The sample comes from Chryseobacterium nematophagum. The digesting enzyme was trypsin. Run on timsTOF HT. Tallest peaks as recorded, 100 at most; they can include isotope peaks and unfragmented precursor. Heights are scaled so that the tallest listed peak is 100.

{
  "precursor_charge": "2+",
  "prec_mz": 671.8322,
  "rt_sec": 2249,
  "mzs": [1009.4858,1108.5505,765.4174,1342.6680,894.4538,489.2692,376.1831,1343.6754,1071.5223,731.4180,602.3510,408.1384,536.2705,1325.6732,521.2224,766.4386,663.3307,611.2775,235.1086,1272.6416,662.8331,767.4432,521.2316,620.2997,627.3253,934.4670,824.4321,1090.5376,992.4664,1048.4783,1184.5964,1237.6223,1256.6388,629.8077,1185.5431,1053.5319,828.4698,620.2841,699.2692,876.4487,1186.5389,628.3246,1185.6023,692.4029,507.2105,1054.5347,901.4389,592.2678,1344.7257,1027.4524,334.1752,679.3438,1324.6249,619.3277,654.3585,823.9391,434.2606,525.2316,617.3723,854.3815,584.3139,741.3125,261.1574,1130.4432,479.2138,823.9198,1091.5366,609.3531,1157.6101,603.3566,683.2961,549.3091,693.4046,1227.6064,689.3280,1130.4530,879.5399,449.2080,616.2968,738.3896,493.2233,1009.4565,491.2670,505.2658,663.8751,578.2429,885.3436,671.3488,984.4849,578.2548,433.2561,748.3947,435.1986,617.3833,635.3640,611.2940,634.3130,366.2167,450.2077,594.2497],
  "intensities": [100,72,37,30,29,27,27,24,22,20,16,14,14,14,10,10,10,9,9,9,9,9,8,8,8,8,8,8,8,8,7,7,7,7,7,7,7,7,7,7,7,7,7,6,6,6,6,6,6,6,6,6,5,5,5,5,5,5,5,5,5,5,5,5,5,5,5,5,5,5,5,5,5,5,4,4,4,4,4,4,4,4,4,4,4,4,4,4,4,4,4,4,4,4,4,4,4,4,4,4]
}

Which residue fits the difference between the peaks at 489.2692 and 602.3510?
The match is leucine or isoleucine (L/I): gap 113.0818, residue mass 113.0841.

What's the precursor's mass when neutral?
The m/z less the proton mass (1.00728), all multiplied by 2, is 1341.650 Da.

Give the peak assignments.
1009.49: y8
1108.55: y9
765.42: y6
894.45: y7
489.27: y4
376.18: y3
602.35: y5
408.14: internal-DQ(deam)Y
521.22: internal-DQ(deam)YL
663.33: precursor-NH3(2+)
235.11: b2
662.83: precursor-H2O(2+)
1090.54: y9-H2O
992.47: y8-NH3
876.45: y7-H2O
507.21: internal-YVDQ(deam)
334.18: b3
854.38: b7
741.31: b6
261.16: y2
1091.54: y9-H2O M+1
603.36: y5 M+1
449.21: b4
505.27: internal-YLID
578.24: b5
748.39: y6-NH3

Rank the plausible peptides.
AYVDQ(deam)YLIDNK (prob. 0.99)

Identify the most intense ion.
The annotation at m/z 1009.4858 is y8, which stands for the last 8 residues (DQYLIDNK), charge 1+.

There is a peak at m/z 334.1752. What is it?
Peak at m/z 334.1752, assigned b3: the first 3 residues (AYV), charge 1+.

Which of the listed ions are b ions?
b2, b3, b4, b5, b6 and b7.